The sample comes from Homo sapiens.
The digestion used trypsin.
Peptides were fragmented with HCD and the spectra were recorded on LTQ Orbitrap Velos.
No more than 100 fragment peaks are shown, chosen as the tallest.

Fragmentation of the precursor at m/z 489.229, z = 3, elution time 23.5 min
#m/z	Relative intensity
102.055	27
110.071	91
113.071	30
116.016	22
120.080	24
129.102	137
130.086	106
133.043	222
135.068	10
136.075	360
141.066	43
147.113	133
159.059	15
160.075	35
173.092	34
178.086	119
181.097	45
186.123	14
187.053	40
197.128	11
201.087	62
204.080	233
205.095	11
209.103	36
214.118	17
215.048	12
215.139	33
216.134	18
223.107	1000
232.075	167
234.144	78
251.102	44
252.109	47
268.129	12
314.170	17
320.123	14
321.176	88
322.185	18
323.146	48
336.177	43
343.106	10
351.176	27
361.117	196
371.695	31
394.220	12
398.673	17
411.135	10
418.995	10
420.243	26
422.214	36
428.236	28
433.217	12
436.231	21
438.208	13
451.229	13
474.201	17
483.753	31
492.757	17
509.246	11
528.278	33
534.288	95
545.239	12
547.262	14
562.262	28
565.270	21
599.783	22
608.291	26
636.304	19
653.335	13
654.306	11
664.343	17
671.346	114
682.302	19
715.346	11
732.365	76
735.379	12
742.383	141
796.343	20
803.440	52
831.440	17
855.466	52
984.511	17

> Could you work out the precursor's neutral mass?
The expression (m/z − 1.00728) × 3 evaluates to 1464.665 Da.

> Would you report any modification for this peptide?
Yes (carbamidomethylation on C3).

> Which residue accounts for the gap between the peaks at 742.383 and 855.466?
For a gap of 113.083, the match is leucine or isoleucine (L/I), with residue mass 113.084.

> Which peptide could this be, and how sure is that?
#1 SYC[Carbamidomethyl]AEIAHNVSSK [99%]

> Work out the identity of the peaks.
102.055 = E immonium, 110.071 = H immonium, 129.102 = y1-H2O, 130.086 = y1-NH3, 133.043 = C(cam) immonium, 136.075 = Y immonium, 147.113 = y1, 173.092 = internal AE-CO, 186.123 = internal NV-CO, 201.087 = internal AE, 204.080 = internal C[Carbamidomethyl]A-CO, 209.103 = internal AH, 214.118 = internal NV, 216.134 = y2-H2O, 223.107 = a2, 232.075 = internal C[Carbamidomethyl]A, 234.144 = y2, 251.102 = b2, 252.109 = internal HN, 314.170 = internal AEI, 321.176 = y3, 322.185 = internal IAH, 323.146 = internal AHN, 336.177 = y6++, 343.106 = internal C[Carbamidomethyl]AE-H2O, 351.176 = internal HNV, 361.117 = internal C[Carbamidomethyl]AE, 371.695 = y7++, 411.135 = b3, 420.243 = y4, 422.214 = internal AHNV, 428.236 = y8++, 436.231 = internal IAHN, 438.208 = internal HNVS, 451.229 = internal EIAH, 474.201 = internal C[Carbamidomethyl]AEI, 483.753 = y9-H2O++, 492.757 = y9++, 528.278 = y10++, 534.288 = y5, 599.783 = y11-NH3++, 608.291 = y11++, 653.335 = y6-H2O, 671.346 = y6, 742.383 = y7, 855.466 = y8, 984.511 = y9

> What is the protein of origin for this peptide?
Large ribosomal subunit protein eL32 (RPL32, P62910), residues 94 to 106.